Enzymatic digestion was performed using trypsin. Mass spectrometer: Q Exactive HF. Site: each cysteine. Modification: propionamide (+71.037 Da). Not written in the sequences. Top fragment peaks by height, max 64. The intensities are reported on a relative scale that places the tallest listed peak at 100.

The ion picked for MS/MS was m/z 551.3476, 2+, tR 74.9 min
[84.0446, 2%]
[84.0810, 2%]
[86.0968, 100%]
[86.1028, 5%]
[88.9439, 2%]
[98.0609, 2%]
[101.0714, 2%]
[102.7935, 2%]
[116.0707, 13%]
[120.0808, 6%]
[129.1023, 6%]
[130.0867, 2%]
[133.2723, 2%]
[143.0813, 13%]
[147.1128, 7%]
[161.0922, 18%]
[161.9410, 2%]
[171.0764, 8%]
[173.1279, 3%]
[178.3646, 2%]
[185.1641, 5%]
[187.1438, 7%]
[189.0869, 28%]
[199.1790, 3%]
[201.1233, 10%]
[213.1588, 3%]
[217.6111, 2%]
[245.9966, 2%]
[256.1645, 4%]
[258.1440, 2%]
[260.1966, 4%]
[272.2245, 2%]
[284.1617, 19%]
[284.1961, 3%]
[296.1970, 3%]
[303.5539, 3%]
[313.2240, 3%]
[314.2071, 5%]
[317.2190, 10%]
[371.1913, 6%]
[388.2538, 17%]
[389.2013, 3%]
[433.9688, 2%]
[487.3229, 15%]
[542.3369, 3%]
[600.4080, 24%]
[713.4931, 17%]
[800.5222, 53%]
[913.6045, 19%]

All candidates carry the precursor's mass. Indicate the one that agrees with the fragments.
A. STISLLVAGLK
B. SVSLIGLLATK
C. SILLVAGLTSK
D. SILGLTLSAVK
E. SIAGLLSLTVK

The answer is A.

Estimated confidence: high
Peak identities:
147.11 y1
260.20 y2
317.22 y3
388.25 y4
487.32 y5
600.41 y6
713.49 y7
800.52 y8
913.60 y9
189.09 b2
389.20 b4
129.10 y1-H2O
130.09 y1-NH3
171.08 b2-H2O
284.16 b3-H2O
371.19 b4-H2O
161.09 a2
542.34 precursor-H2O++
173.13 internal-IS-CO
185.16 internal-LV-CO
201.12 internal-IS
213.16 internal-LV
284.20 internal-LVA
296.20 internal-ISL-H2O
314.21 internal-ISL
84.08 imm(K-NH3)
86.10 imm(L/I)